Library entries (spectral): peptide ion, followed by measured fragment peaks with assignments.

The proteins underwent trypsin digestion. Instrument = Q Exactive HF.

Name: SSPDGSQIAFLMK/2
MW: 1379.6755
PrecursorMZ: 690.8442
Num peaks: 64
101.071 16 imm Q
102.055 32
104.053 20 imm M
110.071 46
120.080 57 imm F
129.066 19
129.102 74 y1-H2O
130.086 31 y1-NH3
136.075 100
147.076 34 a2
147.112 71 y1
159.091 16
173.128 16
175.071 20 b2
175.118 39
183.148 67
185.091 38
192.068 28
199.180 41
204.134 23
210.025 22
211.143 60
213.086 67
224.040 43
227.174 22
235.117 19
270.108 25 internal PDG
278.152 50 y2
293.112 15
315.164 16
357.138 15 internal SPDG
391.237 26 y3
417.255 28
419.121 29
424.249 16
467.185 17
473.736 22
485.192 16
514.307 31
538.302 39 y4
578.807 96
594.805 20 y11-H2O^2
598.276 15
603.810 84 y11^2
609.341 51 y5
669.317 20
673.348 18
675.396 22
718.363 36
722.431 32 y6
786.431 19
816.378 21
833.378 40
847.484 44
850.477 19 y7
916.532 15
937.502 15 y8
946.468 80
994.535 60 y9
1059.540 18
1109.553 60 y10
1110.571 32
1156.607 59
1206.619 27 y11
Confidence: 99%